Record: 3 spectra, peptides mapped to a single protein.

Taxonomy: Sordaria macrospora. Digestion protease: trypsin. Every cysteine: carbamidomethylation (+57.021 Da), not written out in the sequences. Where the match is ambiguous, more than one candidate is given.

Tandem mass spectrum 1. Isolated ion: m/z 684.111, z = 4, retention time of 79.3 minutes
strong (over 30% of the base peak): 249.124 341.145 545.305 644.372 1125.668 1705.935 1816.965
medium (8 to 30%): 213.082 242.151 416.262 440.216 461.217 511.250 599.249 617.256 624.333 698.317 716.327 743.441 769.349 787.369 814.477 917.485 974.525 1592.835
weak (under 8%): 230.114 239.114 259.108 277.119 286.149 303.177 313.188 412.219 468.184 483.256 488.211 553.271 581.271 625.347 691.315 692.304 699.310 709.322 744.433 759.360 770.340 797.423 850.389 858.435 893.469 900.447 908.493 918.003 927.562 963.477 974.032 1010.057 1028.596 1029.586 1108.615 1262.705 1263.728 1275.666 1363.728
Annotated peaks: 303.177 y2, 416.262 y3, 545.305 y4, 644.372 y5, 743.441 y6, 814.477 y7, 927.562 y8, 1028.596 y9, 1125.668 y10, 1262.705 y11, 1592.835 y14, 1705.935 y15, 917.485 y16^2, 974.032 y17^2, 277.119 b2, 617.256 b5, 716.327 b6, 787.369 b7, 900.447 b8, 286.149 y2-NH3, 1816.965 y16-NH3, 908.493 y16-H2O^2, 259.108 b2-H2O, 599.249 b5-H2O, 698.317 b6-H2O, 769.349 b7-H2O, 770.340 b7-NH3, 249.124 a2, 239.114 internal TH, 242.151 internal IQ, 313.188 internal AIQ, 341.145 internal PDQ, 440.216 internal PDQV, 468.184 internal NDTH, 488.211 internal FPDQ, 511.250 internal PDQVA, 624.333 internal PDQVAI
Top candidate: EFPDQVAIQLNDTHPTLAVVELQR
Probability correct: 99%
Lower-ranked matches: nothing close

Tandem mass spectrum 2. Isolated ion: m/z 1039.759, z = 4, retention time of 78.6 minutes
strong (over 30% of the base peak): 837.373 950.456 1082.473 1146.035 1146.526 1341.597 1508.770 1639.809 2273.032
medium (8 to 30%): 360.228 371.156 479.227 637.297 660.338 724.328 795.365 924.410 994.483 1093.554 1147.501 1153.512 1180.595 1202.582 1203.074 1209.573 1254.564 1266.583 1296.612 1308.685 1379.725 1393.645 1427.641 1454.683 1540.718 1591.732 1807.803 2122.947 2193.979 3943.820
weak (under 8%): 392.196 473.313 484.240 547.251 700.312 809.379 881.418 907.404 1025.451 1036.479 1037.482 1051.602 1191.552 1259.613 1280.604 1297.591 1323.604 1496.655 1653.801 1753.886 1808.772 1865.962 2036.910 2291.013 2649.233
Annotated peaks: 392.196 y3, 479.227 y4, 637.297 y6, 724.328 y7, 795.365 y8, 924.410 y9, 1025.451 y10, 1082.473 y11, 1153.512 y12, 1254.564 y13, 1341.597 y14, 1454.683 y15, 1591.732 y16, 1807.803 y18, 2122.947 y21, 2193.979 y22, 2291.013 y23, 1146.035 y23^2, 1202.582 y24^2, 3943.820 y37, 360.228 b3, 473.313 b4, 994.483 b8, 1093.554 b9, 1180.595 b10, 1308.685 b11, 1379.725 b12, 1508.770 b13, 1639.809 b14, 1865.962 b16, 1323.604 y14-H2O, 2273.032 y23-H2O, 371.156 internal PASD, 484.240 internal PASDI, 1203.074 y24^2 M+1
Top candidate: VIFLEDYNVSKAEMIIPASDISEHISTAGTEASGTSNMK
Probability correct: 99%
Lower-ranked matches: nothing close

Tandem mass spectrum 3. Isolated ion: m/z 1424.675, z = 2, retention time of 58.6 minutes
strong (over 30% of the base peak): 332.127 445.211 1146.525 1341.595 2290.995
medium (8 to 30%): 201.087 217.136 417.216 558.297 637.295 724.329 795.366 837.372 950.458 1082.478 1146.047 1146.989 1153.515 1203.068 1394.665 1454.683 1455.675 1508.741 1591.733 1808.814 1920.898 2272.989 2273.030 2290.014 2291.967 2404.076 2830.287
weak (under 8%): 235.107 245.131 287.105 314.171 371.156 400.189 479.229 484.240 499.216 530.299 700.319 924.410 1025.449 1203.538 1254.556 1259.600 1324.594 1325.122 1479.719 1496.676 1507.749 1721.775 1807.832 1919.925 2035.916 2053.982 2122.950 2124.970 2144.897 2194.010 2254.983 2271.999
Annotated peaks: 479.229 y4, 637.295 y6, 724.329 y7, 795.366 y8, 924.410 y9, 1025.449 y10, 1082.478 y11, 1153.515 y12, 1254.556 y13, 1341.595 y14, 1454.683 y15, 1591.733 y16, 1807.832 y18, 1920.898 y19, 2035.916 y20, 2122.950 y21, 2194.010 y22, 201.087 b2, 332.127 b3, 445.211 b4, 558.297 b5, 1394.665 b13, 1507.749 b14, 2053.982 b20, 2273.030 y23-H2O, 417.216 a4, 530.299 a5, 217.136 internal MI-CO, 245.131 internal MI, 371.156 internal PASD, 484.240 internal PASDI, 1455.675 y15 M+1, 1508.741 b14 M+1
Top candidate: AEMIIPASDISEHISTAGTEASGTSNMK
Probability correct: 99%
Lower-ranked matches: nothing close

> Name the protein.
Alpha-1,4 glucan phosphorylase (SMACR_09126, A0A8S8ZGG3).

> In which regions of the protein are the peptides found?
EFPDQVAIQLNDTHPTLAVVELQR (378-401), VIFLEDYNVSKAEMIIPASDISEHISTAGTEASGTSNMK (697-735), AEMIIPASDISEHISTAGTEASGTSNMK (708-735).

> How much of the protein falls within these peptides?
7% of the sequence (63 out of 887 residues).